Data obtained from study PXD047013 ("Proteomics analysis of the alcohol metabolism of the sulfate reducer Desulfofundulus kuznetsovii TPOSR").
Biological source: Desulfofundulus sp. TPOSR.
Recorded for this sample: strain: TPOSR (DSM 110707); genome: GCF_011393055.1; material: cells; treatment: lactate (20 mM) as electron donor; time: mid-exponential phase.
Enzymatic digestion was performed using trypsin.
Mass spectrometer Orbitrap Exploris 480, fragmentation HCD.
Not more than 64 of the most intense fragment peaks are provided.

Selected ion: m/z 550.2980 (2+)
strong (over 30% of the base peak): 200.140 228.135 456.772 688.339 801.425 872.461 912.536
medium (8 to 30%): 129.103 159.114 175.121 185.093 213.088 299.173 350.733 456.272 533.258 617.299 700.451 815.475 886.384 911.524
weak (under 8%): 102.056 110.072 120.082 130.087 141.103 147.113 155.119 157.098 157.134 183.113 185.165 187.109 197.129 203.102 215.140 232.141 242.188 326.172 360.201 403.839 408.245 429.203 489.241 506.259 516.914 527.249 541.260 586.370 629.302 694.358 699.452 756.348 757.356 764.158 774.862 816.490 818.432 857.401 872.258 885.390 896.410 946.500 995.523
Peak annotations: 175.12 is y1 +R, 232.14 is y2 +G, 360.20 is y3 +Q, 489.24 is y4 +E, 617.30 is y5 +Q, 688.34 is y6 +A, 801.43 is y7 +L, 872.46 is y8 +A, 228.14 is b2 +NI, 299.17 is b3 +A, 200.14 is a2, 102.06 is E immonium
Assignment: NIALAQEQGR
Confidence in the match: 0.99
Modifications: none
Molecular formula: C45H78N16O16
Mass error: +3.0 ppm
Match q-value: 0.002